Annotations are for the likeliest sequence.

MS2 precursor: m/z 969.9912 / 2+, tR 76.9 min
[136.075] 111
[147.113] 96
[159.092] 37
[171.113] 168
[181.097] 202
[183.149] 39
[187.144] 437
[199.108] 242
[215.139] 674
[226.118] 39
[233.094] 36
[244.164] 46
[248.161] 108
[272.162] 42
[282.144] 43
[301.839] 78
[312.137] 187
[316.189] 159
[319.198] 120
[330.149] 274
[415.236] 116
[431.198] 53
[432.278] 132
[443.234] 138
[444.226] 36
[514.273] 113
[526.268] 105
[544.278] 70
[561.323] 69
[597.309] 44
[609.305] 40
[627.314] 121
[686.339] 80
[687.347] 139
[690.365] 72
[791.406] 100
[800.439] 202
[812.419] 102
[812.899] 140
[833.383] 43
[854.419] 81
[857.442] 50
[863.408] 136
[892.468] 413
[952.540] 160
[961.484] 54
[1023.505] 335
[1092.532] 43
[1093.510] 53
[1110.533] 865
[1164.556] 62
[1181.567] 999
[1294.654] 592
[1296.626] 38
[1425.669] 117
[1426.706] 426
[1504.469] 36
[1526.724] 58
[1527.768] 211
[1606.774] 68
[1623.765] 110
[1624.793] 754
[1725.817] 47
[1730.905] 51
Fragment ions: 147.113 [y1] | 248.161 [y2] | 319.198 [y3] | 432.278 [y4] | 561.323 [y5] | 690.365 [y6] | 791.406 [y7] | 892.468 [y8] | 1023.505 [y9] | 1110.533 [y10] | 1181.567 [y11] | 1294.654 [y12] | 1425.669 [y13] | 1526.724 [y14] | 1623.765 [y15] | 215.139 [b2] | 316.189 [b3] | 1092.532 [y10-H2O] | 1093.510 [y10-NH3] | 1164.556 [y11-NH3] | 1606.774 [y15-NH3] | 854.419 [y16-NH3++] | 627.314 [b6-H2O] | 187.144 [a2] | 961.484 [precursor-NH3++] | 171.113 [int(TP-CO)] | 181.097 [int(TP-H2O)] | 199.108 [int(TP)] | 233.094 [int(TM)] | 272.162 [int(LAS)] | 312.137 [int(PTM-H2O)] | 330.149 [int(PTM)] | 431.198 [int(TPTM)] | 443.234 [int(PTML)]
Assignment: TLTPTMLASMTTEELATK
Match probability: 0.99
Not ruled out: n/a
PTMs: none; Molecular formula: C82H143N19O30S2; Matched intensity: 67%; Source protein: Transcription factor BYE1 (SMACR_06968, A0A8S8ZGK4); Organism: Sordaria macrospora; Observed mass: 1937.968 Da

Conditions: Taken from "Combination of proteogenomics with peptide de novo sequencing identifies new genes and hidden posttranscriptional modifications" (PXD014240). Species sampled: Sordaria macrospora. The sample: strain: R19027 (wild type); genotype: wild type; genome: PRJNA391581; material: mycelium; time: 7 days; medium: BMM liquid medium; method: trypsin digestion, pH 8. The protease used was trypsin.